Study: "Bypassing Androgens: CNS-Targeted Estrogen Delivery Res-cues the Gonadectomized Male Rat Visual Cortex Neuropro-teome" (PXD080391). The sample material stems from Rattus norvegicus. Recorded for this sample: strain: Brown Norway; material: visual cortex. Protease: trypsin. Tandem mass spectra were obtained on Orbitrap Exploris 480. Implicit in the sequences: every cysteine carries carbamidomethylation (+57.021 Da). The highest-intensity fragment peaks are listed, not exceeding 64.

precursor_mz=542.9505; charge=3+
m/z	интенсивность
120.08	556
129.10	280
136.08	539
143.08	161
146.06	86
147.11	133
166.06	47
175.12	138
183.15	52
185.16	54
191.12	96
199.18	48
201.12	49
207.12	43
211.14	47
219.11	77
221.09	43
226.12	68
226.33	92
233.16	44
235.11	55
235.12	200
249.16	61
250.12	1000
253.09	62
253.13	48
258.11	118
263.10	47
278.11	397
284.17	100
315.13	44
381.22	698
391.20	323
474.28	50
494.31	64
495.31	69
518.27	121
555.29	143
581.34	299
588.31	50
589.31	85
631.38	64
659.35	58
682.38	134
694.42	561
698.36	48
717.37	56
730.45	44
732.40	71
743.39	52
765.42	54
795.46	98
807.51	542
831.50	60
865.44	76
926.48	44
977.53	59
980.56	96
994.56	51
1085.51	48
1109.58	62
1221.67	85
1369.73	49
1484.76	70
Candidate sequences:
  AADFIDQALAHKNGR (prob. 99%)
Mods: none; Calculated mass: 1625.8274 Da; Precursor error: +1.4 ppm; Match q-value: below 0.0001; Protein's organism: Rattus norvegicus; Measured neutral mass: 1625.830 Da
Fragment ions: 175.12 -> y1 +R, 474.28 -> y4 +KNG, 682.38 -> y6 +AH, 795.46 -> y7 +L, 994.56 -> y9 +QA, 1109.58 -> y10 +D, 555.29 -> y10(2+), 1369.73 -> y12 +FI, 1484.76 -> y13 +D, 143.08 -> b2 +AA, 258.11 -> b3 +D, 977.53 -> y9-NH3, 315.13 -> int. DQA, 120.08 -> F immonium
Likely also present: NYLLSLPHK (2+, m/z 542.81): 147.11 -> y1, 278.11 -> b2, 284.17 -> y2, 381.22 -> y3, 391.20 -> b3, 494.31 -> y4, 581.34 -> y5, 694.42 -> y6, 807.51 -> y7